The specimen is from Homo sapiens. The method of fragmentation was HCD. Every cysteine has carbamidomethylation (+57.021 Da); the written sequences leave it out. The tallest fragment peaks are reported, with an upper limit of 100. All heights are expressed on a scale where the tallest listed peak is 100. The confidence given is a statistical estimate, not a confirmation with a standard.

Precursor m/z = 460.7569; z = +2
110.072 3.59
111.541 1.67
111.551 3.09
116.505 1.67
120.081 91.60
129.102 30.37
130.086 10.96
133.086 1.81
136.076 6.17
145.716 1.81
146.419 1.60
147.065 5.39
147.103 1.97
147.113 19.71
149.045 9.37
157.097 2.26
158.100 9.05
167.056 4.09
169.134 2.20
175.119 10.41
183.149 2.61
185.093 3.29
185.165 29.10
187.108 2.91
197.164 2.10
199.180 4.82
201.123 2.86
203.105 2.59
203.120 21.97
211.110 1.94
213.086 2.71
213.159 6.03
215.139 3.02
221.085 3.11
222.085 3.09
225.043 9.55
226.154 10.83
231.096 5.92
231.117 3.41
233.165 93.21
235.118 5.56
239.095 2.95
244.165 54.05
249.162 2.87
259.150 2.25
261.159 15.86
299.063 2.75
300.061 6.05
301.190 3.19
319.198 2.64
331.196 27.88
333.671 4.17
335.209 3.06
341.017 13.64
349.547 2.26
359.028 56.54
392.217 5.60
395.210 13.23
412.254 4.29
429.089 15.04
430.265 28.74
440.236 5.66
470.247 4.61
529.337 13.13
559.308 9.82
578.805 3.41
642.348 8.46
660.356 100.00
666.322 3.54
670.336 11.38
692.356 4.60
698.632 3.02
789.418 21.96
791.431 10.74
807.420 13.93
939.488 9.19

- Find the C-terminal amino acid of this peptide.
  Lysine (K).

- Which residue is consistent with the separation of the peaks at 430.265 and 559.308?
  The gap amounts to 129.043; the matching residue is glutamate (E) at residue mass 129.043.

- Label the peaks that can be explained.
    147.113 y1
  244.165 y2
  331.196 y3
  430.265 y4
  559.308 y5
  660.356 y6
  807.420 y7
  261.159 b2
  129.102 y1-H2O
  130.086 y1-NH3
  226.154 y2-H2O
  412.254 y4-H2O
  642.348 y6-H2O
  789.418 y7-H2O
  395.210 y7-H2O^2
  233.165 a2
  157.097 int. SP-CO
  185.093 int. SP
  187.108 int. VS
  213.086 int. TE-H2O
  231.096 int. TE
  120.081 imm F

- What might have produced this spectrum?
  #1 LFTEVSPK (firm, 99%)

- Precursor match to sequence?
  The computed m/z is 460.7580; the error is therefore -2.4 ppm.

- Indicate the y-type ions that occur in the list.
  y1, y2, y3, y4, y5, y6 and y7.

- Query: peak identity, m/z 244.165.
  m/z 244.165 is labelled y2, which refers to the last 2 residues (PK), charge 1+.